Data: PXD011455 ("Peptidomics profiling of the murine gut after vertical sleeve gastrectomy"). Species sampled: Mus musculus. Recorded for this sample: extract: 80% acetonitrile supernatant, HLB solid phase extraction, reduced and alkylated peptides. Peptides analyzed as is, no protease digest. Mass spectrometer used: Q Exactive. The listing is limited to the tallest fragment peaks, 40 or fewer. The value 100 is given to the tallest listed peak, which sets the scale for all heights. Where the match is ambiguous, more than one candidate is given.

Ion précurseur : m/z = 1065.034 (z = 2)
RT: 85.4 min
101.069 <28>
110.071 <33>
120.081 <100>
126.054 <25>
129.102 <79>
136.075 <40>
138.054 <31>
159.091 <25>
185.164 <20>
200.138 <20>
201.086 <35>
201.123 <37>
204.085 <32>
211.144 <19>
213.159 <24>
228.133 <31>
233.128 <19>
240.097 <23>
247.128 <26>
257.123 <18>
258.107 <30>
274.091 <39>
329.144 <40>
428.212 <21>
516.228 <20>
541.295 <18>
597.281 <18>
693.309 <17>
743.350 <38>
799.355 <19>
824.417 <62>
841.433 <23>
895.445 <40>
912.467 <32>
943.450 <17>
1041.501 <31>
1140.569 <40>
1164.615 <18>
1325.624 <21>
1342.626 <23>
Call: SLLDNQGLAEVSDIAEQVLD 90%
Modified residues: none; Molecular formula: C90H149N23O36; Matched intensity: 31%; Protein's organism: Mus musculus; Precursor neutral mass: 2128.053 Da; Order not fixed by the main ion series: S1-L2, L3-L8, S12-D13, I14-V18, L19-D20
Assigned peaks: {"b8-17": 824.417, "b11": 1140.569, "b9-17": 895.445, "b2": 201.123, "b9": 912.467, "b10": 1041.501, "Q immonium": 101.069, "y2": 247.128, "b8": 841.433, "b13": 1342.626, "int AEQV": 428.212, "b13-17": 1325.624}